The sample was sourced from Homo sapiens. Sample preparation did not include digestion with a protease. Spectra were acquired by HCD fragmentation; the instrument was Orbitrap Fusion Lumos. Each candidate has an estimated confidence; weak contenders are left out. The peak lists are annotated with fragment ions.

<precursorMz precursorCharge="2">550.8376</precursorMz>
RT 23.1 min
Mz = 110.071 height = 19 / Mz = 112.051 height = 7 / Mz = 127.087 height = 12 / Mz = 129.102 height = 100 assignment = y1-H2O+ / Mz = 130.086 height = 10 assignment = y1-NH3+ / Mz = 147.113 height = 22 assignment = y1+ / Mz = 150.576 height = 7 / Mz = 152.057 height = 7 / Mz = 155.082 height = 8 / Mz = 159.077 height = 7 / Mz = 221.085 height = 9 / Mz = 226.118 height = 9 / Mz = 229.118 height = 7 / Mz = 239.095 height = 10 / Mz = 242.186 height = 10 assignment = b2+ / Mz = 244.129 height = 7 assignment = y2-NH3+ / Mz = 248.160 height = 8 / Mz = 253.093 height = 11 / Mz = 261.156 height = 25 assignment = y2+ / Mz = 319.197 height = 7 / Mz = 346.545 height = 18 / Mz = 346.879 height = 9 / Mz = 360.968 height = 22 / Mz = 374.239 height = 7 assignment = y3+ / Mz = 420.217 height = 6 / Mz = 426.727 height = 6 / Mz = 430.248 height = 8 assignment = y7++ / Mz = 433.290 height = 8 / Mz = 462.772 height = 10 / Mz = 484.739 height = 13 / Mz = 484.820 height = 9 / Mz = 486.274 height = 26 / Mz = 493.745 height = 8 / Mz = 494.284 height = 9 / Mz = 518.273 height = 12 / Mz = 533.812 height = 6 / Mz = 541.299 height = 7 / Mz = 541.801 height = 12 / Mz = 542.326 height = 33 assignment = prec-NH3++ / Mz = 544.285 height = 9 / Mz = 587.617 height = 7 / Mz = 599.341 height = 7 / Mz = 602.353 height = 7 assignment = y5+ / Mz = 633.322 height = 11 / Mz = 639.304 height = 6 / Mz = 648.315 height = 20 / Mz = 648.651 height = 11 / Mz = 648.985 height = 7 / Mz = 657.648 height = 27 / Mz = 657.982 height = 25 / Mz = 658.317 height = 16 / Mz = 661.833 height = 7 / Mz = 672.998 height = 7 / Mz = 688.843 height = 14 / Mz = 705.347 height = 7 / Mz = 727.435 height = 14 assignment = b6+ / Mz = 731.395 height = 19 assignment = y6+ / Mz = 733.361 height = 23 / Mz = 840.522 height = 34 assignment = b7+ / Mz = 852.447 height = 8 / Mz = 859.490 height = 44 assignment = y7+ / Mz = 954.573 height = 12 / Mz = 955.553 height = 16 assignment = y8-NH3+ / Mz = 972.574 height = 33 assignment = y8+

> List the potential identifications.
KLKEEVINK
Confidence: high, 99%

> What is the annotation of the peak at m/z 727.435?
m/z 727.435 is assigned as b6+, that is, the first 6 residues (KLKEEV), charge 1+.

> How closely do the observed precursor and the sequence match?
m/z (calc) = 550.8373; error = +0.5 ppm.